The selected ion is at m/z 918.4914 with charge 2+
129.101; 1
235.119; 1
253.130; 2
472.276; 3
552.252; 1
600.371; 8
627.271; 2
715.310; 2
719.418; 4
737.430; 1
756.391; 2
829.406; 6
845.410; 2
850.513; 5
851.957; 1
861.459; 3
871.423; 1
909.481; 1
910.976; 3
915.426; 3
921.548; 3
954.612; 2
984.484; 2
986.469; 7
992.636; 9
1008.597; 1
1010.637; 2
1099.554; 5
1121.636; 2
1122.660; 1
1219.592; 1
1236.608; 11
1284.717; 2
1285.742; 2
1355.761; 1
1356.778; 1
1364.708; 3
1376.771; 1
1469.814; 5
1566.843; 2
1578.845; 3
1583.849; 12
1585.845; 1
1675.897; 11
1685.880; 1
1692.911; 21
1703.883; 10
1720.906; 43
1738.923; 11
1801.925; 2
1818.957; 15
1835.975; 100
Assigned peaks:
* 253.13 = y2 +HP
* 552.25 = y5 +ANN
* 715.31 = y6 +Y
* 915.43 = y8 +SL
* 986.47 = y9 +A
* 1099.55 = y10 +L
* 1236.61 = y11 +H
* 1364.71 = y12 +K
* 1578.85 = y14 +TL
* 472.28 = b4
* 600.37 = b5 +K
* 737.43 = b6 +H
* 850.51 = b7 +L
* 921.55 = b8 +A
* 1008.60 = b9 +S
* 1284.72 = b11 +LY
* 1355.76 = b12 +A
* 1469.81 = b13 +N
* 1583.85 = b14 +N
* 1720.91 = b15 +H
* 235.12 = y2-H2O
* 1219.59 = y11-NH3
* 719.42 = b6-H2O
* 1566.84 = b14-NH3
* 1703.88 = b15-NH3
* 851.96 = b15-H2O++
* 1692.91 = a15
* 909.48 = precursor-H2O++
* 1835.98 = precursor
Best candidate: KETLKHLASLYANNHP [99%]
Modifications: none
Molecular formula: C82H130N24O24
Calculated monoisotopic mass: 1834.9690 Da
Bond coverage: 13 of 15
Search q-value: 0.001
Organism: Homo sapiens
Observed mass: 1834.968 Da
Residues whose order the peaks leave open: K1-E2, T3-L4

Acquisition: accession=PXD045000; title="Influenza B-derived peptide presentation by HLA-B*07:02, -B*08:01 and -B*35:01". This one is from Homo sapiens. Protease: none. MS used: Q Exactive.